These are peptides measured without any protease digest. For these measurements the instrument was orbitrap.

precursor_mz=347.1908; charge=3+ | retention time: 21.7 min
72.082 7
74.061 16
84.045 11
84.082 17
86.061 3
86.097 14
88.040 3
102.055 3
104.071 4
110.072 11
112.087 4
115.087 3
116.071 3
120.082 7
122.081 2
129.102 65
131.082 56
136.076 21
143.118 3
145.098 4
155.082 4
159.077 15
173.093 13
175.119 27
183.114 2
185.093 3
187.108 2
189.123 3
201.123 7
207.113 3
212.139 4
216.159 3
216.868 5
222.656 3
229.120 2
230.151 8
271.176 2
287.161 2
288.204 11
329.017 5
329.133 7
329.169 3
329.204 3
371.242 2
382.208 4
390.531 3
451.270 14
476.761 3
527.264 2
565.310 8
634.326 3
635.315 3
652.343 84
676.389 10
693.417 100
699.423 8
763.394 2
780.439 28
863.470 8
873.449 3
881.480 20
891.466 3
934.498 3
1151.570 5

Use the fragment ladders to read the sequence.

The precursor, m/z 347.1908 with charge state 3+, has neutral mass 1038.551 Da.

y-ion ladder, read starting at the C-terminus, from H2O plus a proton (19.018):
y1 175.119: +156.101 = R
y2 288.204: +113.085 = L/I
y3 451.270: +163.066 = Y
y4 565.310: +114.040 = N
y5 652.343: +87.033 = S
y6 780.439: +128.096 = K
y7 881.480: +101.041 = T
Intact peptide (MH+) less the final y ion: 158.08 = maybe A + S, or G + T; order not shown

Combined: <gap 158.08>TKSNYLR. These steps give only the mass of each gap. Any L could be I.

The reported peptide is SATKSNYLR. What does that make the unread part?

SA weighs 158.069, for the gap of 158.08.
The peptide's calculated mass is 1038.546 Da.

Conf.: confident, 99%
Labelled peaks:
y1	175.119
y2	288.204
y3	451.270
y4	565.310
y5	652.343
y6	780.439
y7	881.480
y8^2	476.761
b2	159.077
y2-17	271.176
y5-17	635.315
y6-17^2	382.208
y7-18	863.470
a2	131.082
int AT-28	145.098
int AT-18	155.082
int AT	173.093
int TK-18	212.139
int TK	230.151
T immonium	74.061
K-17 immonium	84.082
L/I immonium	86.097
R-17 immonium	112.087
Y immonium	136.076